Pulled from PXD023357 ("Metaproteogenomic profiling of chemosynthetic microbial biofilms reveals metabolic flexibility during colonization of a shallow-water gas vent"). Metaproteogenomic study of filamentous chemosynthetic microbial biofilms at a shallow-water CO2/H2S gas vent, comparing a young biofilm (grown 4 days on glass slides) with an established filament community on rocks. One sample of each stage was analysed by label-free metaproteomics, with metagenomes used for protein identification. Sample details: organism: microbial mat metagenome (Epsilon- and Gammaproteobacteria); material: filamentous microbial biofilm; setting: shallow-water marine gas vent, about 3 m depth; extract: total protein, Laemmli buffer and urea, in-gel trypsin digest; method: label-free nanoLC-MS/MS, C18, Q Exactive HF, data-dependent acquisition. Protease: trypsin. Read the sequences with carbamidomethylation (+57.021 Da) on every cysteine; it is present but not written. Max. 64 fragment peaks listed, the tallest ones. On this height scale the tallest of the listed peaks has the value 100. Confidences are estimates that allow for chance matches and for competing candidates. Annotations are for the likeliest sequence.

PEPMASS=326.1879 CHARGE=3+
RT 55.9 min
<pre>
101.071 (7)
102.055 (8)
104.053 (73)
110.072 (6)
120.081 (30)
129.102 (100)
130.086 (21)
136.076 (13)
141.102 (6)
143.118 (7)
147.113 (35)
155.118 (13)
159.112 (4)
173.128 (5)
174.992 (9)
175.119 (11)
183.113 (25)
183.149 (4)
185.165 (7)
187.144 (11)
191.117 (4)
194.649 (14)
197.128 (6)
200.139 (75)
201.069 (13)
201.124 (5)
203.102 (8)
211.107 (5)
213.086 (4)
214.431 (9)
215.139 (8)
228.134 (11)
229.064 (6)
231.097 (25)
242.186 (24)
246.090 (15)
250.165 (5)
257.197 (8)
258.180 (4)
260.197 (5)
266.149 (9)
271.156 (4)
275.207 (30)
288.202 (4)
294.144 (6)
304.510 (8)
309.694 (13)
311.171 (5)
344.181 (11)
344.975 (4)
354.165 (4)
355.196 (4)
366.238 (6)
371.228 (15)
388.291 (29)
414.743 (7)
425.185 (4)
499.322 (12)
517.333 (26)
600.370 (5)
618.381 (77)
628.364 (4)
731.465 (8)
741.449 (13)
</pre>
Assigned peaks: 147.113 y(1), 275.207 y(2), 388.291 y(3), 194.649 y(3)(2+), 517.333 y(4), 618.381 y(5), 309.694 y(5)(2+), 731.465 y(6), 366.238 y(6)(2+), 246.090 b(2), 129.102 y(1)-H2O, 130.086 y(1)-NH3, 257.197 y(2)-H2O, 258.180 y(2)-NH3, 499.322 y(4)-H2O, 250.165 y(4)-H2O(2+), 600.370 y(5)-H2O, 414.743 y(7)-NH3(2+), 229.064 b(2)-NH3, 187.144 internal-LT-CO, 197.128 internal-LT-H2O, 200.139 internal-NL-CO, 203.102 internal-TE-CO, 213.086 internal-TE-H2O, 215.139 internal-LT, 228.134 internal-NL, 231.097 internal-TE, 242.186 internal-LK, 344.181 internal-LTE, 371.228 internal-ELK, 102.055 imm E, 104.053 imm M
Best candidate: MNLTELKK (0.99)
Error: -0.4 ppm
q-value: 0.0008
Precursor neutral mass: 975.542 Da